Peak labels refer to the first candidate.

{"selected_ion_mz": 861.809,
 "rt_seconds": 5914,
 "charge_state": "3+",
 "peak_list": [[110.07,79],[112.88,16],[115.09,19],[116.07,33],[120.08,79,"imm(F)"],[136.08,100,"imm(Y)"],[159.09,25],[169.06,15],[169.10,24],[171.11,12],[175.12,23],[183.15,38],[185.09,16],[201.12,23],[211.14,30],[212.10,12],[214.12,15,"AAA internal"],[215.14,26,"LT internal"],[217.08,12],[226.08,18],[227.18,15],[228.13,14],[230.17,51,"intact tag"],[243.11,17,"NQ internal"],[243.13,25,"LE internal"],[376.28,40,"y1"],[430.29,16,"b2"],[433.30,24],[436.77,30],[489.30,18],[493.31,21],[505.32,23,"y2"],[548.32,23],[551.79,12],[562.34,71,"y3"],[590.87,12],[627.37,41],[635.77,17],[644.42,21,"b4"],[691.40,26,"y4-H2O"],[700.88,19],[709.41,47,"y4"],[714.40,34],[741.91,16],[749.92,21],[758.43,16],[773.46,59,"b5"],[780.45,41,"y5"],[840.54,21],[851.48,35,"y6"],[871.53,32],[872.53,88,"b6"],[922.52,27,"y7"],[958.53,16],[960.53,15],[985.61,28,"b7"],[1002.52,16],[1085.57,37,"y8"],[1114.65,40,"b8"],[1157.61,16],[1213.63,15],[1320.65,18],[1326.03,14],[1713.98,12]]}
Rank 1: (tmt)-TVLTEVLEANQAYAAAFGEK(tmt) [near certain, 99%]
Mods: a TMT 6/10/11-plex tag on the N-terminus and a TMT 6/10/11-plex tag on K20 | Chemical formula: C111[13C]8H189N25[15N]2O36 | Theoretical neutral mass: 2582.3998 Da | Explained intensity: 50% | Backbone bonds with an ion: 14 of 19 | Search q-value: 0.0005 | Stretches of unproven order: T1-V2, L3-T4, A9-A12

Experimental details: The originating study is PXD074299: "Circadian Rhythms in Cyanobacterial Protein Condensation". Biological source: Synechococcus elongatus PCC 7942 = FACHB-805. Pellet and supernatant proteins chloroform-methanol extracted, trypsin digested, TMT labelled and fractionated; nano C18 Reprosil column, 180 min ACN gradient, Orbitrap Fusion Lumos DDA top20 HCD. Digestion of the proteins employed trypsin. Mass spectrometer Orbitrap Fusion Lumos, fragmentation HCD.